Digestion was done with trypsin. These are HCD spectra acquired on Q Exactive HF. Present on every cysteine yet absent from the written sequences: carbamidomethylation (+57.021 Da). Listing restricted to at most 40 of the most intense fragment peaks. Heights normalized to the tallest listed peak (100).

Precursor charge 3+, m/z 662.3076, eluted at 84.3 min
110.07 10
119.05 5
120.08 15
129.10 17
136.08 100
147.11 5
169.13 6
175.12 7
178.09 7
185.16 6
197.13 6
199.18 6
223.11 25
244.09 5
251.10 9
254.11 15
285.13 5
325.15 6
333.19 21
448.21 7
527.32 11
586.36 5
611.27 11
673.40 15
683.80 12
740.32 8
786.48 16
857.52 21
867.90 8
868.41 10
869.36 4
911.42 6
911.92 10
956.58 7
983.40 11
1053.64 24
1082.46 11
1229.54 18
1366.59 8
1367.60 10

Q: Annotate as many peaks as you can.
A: immonium H (110.07); immonium F (120.08); immonium Y (136.08); y1 (175.12); a2 (223.11); internal NE (244.09); b2 (251.10); internal HF (285.13); y3 (333.19); y4 (448.21); y5 (611.27); y11++ (683.80); y6 (740.32); y15++ (867.90); y15++ isotope (868.41); y7 (869.36); y16++ (911.42); y16++ isotope (911.92); y8 (983.40); y9 (1082.46); y10 (1229.54); y11 (1366.59); y11 isotope (1367.60)

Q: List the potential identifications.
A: YSGPTIHFVNEEYDTGR
Posterior probability: 0.99